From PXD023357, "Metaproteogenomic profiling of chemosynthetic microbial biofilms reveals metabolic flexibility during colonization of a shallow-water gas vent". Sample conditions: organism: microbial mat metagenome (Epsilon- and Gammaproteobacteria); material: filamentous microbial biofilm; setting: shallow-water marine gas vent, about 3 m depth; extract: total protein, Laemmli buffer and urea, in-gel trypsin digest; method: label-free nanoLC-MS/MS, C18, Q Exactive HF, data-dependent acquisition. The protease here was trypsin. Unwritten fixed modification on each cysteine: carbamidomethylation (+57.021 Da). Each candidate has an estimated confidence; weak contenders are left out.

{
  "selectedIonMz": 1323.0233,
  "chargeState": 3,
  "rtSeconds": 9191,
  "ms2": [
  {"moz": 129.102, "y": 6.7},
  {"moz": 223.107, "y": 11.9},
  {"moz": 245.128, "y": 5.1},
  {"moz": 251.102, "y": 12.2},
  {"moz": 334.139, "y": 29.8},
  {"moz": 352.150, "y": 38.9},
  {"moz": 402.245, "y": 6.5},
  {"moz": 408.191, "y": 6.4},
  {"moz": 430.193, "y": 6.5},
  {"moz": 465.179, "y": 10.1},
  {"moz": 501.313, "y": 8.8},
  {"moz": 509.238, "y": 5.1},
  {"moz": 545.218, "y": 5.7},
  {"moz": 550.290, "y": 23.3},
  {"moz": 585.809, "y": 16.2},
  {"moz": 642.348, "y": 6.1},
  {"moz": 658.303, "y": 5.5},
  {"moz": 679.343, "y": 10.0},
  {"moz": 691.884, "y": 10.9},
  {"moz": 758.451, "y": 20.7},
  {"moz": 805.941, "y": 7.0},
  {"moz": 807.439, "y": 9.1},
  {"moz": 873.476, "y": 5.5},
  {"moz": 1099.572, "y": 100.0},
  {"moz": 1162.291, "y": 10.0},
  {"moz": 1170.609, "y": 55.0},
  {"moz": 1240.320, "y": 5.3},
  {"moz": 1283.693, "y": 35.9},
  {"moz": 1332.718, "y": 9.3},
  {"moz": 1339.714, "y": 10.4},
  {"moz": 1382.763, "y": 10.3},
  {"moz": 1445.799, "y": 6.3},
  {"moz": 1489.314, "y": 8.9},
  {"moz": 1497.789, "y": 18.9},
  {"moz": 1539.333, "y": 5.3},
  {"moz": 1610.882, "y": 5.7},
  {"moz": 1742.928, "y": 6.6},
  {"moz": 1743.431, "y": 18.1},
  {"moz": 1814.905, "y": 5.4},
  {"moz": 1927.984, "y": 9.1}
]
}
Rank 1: NTPVNEGGLGPVKFPLVADLGGSIMDAYGIVHPGNVALR and a sodium ion in place of a proton (+21.982 Da), position not fixed by the fragments (very low, 20%); or NSISGALVGLVEELTGTIAELATQIEEGESFRSRYAR (very low, 10%)
The evidence is split between these peptides.
Observed mass: 3966.048 Da
Peak assignments for the first candidate: 509.238 is b5-NH3, 1332.718 is y26-H2O 2+, 1927.984 is b19